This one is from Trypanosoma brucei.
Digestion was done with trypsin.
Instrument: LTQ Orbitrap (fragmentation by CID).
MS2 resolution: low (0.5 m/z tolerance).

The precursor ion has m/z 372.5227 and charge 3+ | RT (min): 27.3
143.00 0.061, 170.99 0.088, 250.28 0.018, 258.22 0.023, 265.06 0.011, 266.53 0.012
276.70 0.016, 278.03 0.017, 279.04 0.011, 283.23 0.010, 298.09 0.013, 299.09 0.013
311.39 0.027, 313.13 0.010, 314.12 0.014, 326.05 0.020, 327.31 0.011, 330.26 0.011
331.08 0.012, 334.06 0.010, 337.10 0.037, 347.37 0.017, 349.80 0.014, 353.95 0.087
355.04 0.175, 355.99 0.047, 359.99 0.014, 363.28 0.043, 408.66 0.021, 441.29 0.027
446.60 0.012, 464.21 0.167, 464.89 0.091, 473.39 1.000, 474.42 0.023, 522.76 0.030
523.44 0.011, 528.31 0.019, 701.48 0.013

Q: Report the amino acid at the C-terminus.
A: Arginine (R).

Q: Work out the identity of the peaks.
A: [(473.39, "y7(2+)"), (464.21, "y7-H2O(2+)"), (170.99, "b2"), (143.00, "a2"), (522.76, "y8(2+)"), (441.29, "y3"), (408.66, "y6(2+)")]

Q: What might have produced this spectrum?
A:
1. AVEDLFEHR, probability 99%

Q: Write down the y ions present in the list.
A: y3, y6, y7 and y8.

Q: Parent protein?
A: Mitochondrial processing peptide beta subunit, putative (Tb09.160.3110, Q38F91), residues 93 to 101.